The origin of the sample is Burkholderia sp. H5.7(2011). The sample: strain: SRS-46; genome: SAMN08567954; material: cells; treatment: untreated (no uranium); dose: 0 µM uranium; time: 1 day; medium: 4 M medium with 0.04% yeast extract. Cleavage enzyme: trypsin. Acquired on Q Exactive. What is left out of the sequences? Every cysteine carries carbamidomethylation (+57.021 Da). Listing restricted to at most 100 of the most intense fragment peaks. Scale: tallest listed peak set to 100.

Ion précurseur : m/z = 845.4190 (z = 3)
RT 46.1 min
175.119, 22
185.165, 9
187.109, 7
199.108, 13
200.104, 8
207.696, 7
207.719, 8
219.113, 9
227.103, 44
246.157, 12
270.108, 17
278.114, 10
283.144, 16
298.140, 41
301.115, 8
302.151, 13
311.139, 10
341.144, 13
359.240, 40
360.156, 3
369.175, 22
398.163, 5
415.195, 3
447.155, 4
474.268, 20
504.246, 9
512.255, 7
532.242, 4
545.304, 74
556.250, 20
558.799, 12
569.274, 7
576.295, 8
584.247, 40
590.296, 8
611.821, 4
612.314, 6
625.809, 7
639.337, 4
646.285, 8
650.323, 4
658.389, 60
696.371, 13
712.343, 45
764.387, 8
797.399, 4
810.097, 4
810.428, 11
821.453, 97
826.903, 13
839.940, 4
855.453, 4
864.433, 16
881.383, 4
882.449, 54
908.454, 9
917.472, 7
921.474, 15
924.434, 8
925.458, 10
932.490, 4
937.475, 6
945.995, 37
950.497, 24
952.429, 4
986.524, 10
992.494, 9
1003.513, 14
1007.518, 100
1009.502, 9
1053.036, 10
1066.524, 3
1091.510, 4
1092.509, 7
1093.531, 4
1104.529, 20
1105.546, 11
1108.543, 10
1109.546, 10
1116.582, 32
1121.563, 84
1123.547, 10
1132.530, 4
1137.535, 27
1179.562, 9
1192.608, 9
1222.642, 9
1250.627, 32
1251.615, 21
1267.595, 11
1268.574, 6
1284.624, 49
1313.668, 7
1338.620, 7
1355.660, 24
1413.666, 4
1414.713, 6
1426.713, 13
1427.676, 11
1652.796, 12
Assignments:
| m/z | ion |
|---|---|
| 175.119 | y1 |
| 246.157 | y2 |
| 359.240 | y3 |
| 474.268 | y4 |
| 545.304 | y5 |
| 658.389 | y6 |
| 821.453 | y7 |
| 950.497 | y8 |
| 1007.518 | y9 |
| 1121.563 | y10 |
| 1284.624 | y11 |
| 1355.660 | y12 |
| 1426.713 | y13 |
| 1652.796 | y15 |
| 826.903 | y15++ |
| 696.371 | b8 |
| 882.449 | b9 |
| 1108.543 | b11 |
| 590.296 | b12++ |
| 1250.627 | b13 |
| 625.809 | b13++ |
| 932.490 | y8-H2O |
| 1104.529 | y10-NH3 |
| 1267.595 | y11-NH3 |
| 864.433 | b9-H2O |
| 1091.510 | b11-NH3 |
| 199.108 | PE-CO internal |
| 227.103 | PE internal |
| 270.108 | PGD internal |
| 278.114 | YN internal |
| 298.140 | PEA internal |
| 301.115 | NGE internal |
| 341.144 | PGDA internal |
| 369.175 | PEAA internal |
| 532.242 | PEAAY internal |
| 584.247 | PGDAGW internal |
| 646.285 | PEAAYN internal |
| 1109.546 | b11 isotope |
Peptide call: GLKPGDAGWPEAAYNGEYIADIAR (99%)
PTMs: none
Elemental formula: C114H168N30O36
Calculated mass: 2533.2238 Da
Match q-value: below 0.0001
Observed mass: 2533.235 Da
Order not shown by the fragments: G1-G8, P10-E11
Further peaks fit a co-eluting peptide: FYENPDQFADAFAR [z=2] - b2 311.139, y6 650.323, y7 797.399, y8 925.458, y10 1137.535